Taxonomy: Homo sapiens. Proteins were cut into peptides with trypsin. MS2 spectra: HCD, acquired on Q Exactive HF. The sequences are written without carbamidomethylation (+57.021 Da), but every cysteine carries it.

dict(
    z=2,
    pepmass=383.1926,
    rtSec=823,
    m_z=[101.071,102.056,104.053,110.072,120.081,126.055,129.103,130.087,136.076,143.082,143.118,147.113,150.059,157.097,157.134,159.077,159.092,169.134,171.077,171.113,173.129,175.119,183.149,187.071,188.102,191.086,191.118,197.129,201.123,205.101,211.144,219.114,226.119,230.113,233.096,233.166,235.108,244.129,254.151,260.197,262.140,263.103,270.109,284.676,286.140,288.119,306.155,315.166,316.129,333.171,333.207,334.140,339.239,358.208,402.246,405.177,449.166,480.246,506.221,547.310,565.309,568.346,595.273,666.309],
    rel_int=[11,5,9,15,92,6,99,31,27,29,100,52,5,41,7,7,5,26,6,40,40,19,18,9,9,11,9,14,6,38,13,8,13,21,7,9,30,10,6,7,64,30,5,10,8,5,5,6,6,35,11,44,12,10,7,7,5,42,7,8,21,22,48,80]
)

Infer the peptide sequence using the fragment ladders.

The precursor, m/z 383.1926 with charge state 2+, has neutral mass 764.371 Da.

From a start of water plus a proton (19.018), the y ions read from the C-terminal end:
y1 147.113: +128.095 = K
y2 262.140: +115.027 = D
y4 480.246: +218.106 = tentatively A + F, order unknown
y5 595.273: +115.027 = D
y6 666.309: +71.036 = A
Subtracting the last y ion from MH+: 99.07 = V

b ladder, read from the N-terminal end, beginning with a proton (1.007):
b2 171.113: +170.106 = tentatively A + V, or G + L/I, order unknown
b3 286.140: +115.027 = D

These steps get as far as VAD{218.106}DK, leaving the gaps open.

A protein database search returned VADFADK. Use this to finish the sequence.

218.106 = FA (calculated 218.106)
Total: 764.370 Da calculated, 764.371 Da from the precursor.

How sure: 0.99
Assigned peaks: 143.118 -> a2, 129.103 -> y1-H2O, 120.081 -> imm. F, 666.309 -> y6, 262.140 -> y2, 147.113 -> y1, 595.273 -> y5, 334.140 -> ADF internal, 480.246 -> y4, 171.113 -> b2, 130.087 -> y1-NH3, 263.103 -> DF internal, 235.108 -> DF-CO internal, 244.129 -> y2-H2O, 191.118 -> FA-CO internal, 187.071 -> AD internal, 286.140 -> b3, 219.114 -> FA internal, 405.177 -> ADFA internal, 159.077 -> AD-CO internal, 315.166 -> y3-H2O, 449.166 -> DFAD internal